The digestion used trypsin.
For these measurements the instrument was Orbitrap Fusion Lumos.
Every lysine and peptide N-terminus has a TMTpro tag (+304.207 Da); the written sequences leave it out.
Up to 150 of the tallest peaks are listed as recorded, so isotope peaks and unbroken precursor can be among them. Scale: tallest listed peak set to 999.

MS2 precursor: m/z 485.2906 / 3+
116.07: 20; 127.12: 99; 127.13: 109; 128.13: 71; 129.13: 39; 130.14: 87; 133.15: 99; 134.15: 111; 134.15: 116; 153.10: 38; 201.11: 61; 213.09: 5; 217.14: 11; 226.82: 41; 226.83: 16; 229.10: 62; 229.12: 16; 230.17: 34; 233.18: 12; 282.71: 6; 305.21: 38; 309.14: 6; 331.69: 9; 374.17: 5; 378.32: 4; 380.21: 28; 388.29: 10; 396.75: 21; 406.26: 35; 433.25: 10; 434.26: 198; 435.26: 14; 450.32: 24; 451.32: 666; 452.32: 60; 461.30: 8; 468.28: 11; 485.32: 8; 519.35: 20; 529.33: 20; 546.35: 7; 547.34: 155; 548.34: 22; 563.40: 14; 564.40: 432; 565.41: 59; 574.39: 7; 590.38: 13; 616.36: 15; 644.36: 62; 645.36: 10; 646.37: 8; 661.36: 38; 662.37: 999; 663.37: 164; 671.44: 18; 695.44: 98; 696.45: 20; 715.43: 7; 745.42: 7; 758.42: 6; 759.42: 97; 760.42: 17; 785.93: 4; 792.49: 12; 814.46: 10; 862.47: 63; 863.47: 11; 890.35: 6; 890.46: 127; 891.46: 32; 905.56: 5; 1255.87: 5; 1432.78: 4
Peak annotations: 451.32 -> y1; 564.40 -> y2; 282.71 -> y2^2; 695.44 -> y3; 792.49 -> y4; 396.75 -> y4^2; 434.26 -> b1; 547.34 -> b2; 662.37 -> b3; 759.42 -> b4; 890.46 -> b5; 529.33 -> b2-H2O; 644.36 -> b3-H2O; 406.26 -> a1; 519.35 -> a2; 862.47 -> a5; 201.11 -> internal PM-CO; 213.09 -> internal DP; 229.10 -> internal PM; 229.12 -> internal LD; 305.21 -> whole tag; 127.12 -> reporter; 127.13 -> reporter; 128.13 -> reporter; 129.13 -> reporter; 130.14 -> reporter; 133.15 -> reporter; 134.15 -> reporter; 134.15 -> reporter; 435.26 -> b1 isotope; 452.32 -> y1 isotope; 548.34 -> b2 isotope; 565.41 -> y2 isotope; 645.36 -> b3-H2O isotope; 646.37 -> b3-H2O 2nd isotope; 663.37 -> b3 isotope; 696.45 -> y3 isotope; 760.42 -> b4 isotope; 863.47 -> a5 isotope; 891.46 -> b5 isotope
Peptide: ELDPMIK
Estimated confidence: low, 50%
Other possibilities: ELDPMLK - low, 50%
The I/L forms fit the peaks equally well.
Neutral mass: 1452.850 Da